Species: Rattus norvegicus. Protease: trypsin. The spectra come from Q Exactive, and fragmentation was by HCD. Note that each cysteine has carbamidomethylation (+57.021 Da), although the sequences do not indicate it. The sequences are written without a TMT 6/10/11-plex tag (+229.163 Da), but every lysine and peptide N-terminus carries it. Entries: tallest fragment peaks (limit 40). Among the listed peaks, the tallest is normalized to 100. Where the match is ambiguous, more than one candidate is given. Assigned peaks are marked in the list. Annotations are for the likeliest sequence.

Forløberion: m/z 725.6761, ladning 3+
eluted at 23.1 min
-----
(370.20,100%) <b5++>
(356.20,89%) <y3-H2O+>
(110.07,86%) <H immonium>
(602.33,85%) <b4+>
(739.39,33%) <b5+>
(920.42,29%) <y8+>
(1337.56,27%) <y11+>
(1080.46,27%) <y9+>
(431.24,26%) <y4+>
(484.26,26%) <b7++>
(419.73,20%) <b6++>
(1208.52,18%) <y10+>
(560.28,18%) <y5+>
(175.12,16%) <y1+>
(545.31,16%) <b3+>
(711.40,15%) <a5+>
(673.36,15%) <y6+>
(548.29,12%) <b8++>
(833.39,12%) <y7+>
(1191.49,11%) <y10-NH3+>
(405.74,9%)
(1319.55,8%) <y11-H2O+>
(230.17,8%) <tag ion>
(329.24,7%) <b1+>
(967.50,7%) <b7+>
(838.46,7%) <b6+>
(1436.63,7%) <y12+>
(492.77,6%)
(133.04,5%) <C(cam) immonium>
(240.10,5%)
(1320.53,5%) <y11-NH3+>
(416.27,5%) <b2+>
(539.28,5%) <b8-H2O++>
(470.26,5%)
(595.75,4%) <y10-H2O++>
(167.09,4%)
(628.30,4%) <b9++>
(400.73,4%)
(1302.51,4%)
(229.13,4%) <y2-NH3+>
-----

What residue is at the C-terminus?
Residue: arginine (R).

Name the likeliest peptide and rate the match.
1. VSEGHVEQCSCIEGQAR - 99%

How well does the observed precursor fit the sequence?
The m/z calculates to 725.6755, so the error is +0.8 ppm.

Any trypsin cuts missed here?
It has none.

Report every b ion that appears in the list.
b1, b2, b3, b4, b5, b6, b7, b8 and b9.